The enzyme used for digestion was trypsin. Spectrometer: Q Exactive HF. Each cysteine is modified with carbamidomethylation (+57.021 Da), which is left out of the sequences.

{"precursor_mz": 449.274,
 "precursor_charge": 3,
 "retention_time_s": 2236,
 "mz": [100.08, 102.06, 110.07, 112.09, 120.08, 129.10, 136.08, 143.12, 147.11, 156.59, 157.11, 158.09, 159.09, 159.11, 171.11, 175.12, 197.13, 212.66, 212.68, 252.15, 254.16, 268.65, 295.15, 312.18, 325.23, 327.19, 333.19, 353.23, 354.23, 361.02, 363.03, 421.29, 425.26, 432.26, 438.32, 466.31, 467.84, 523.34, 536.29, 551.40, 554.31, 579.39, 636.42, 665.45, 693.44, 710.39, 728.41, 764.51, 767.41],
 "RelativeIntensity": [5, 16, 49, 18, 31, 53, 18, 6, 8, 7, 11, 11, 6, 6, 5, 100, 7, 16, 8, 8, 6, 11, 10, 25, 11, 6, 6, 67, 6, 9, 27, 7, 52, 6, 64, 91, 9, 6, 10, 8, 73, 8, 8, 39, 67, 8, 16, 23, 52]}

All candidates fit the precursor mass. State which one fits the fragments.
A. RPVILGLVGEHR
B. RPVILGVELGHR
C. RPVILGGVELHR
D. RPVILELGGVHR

Best fit: C

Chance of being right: 0.99
Annotated peaks:
m/z 175.12: y(1)
m/z 466.31: b(4)
m/z 554.31: y(4)
m/z 353.23: b(3)
m/z 693.44: b(7)
m/z 438.32: a(4)
m/z 767.41: y(7)
m/z 425.26: y(3)
m/z 110.07: Imm-H
m/z 312.18: y(2)
m/z 112.09: Imm-R-NH3
m/z 102.06: Imm-E
m/z 268.65: y(4)-H2O++
m/z 157.11: y(1)-H2O
m/z 325.23: a(3)
m/z 158.09: y(1)-NH3
m/z 536.29: y(4)-H2O
m/z 295.15: y(2)-NH3
m/z 551.40: a(5)
m/z 636.42: b(6)
m/z 579.39: b(5)
m/z 710.39: y(6)
m/z 156.59: y(2)++
m/z 197.13: PV internal
m/z 143.12: LG-CO internal
m/z 254.16: b(2)
m/z 327.19: y(5)++
m/z 171.11: LG internal